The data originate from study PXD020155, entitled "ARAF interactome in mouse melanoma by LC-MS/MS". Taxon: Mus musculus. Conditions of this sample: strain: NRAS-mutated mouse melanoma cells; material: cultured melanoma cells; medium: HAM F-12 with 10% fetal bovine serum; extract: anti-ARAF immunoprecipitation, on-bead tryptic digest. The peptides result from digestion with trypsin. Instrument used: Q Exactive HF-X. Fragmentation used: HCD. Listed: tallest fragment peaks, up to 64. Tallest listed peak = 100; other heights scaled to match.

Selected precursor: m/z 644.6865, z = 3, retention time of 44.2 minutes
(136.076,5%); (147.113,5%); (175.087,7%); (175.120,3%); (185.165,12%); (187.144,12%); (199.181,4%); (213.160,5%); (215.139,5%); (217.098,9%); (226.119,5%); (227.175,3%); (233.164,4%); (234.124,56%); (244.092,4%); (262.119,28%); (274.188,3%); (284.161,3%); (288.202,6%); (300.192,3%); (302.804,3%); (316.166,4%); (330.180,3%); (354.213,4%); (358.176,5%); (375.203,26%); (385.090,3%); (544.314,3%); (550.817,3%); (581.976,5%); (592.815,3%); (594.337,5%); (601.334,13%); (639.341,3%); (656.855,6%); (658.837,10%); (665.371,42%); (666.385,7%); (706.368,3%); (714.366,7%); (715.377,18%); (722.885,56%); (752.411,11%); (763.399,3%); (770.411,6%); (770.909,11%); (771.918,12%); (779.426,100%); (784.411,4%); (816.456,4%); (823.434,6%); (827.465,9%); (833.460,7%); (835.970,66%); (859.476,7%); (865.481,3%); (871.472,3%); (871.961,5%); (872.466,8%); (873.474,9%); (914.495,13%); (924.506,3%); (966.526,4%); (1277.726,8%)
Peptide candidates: {"NFILDQTNVSAAAQRRK": 0.90}
Molecular formula: C82H138N28O26; Explained intensity: 59%; Bonds covered: 6 of 16; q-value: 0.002; Protein: Heterogeneous nuclear ribonucleoprotein U (Hnrnpu, Q8VEK3); Location: 552-568; Organism: Mus musculus; Observed mass: 1931.038 Da; Order not shown by the fragments: N1-F2, Q6-T7, N8-R16
Labelled peaks:
y1	147.113
y10++	550.817
y12++	665.371
y13++	722.885
y14++	779.426
y15++	835.970
b2	262.119
b3	375.203
y12-NH3++	656.855
y13-NH3++	714.366
y14-NH3++	770.909
b3-NH3	358.176
a2	234.124
p++	966.526
int IL-CO	199.181
int IL	227.175
int DQ	244.092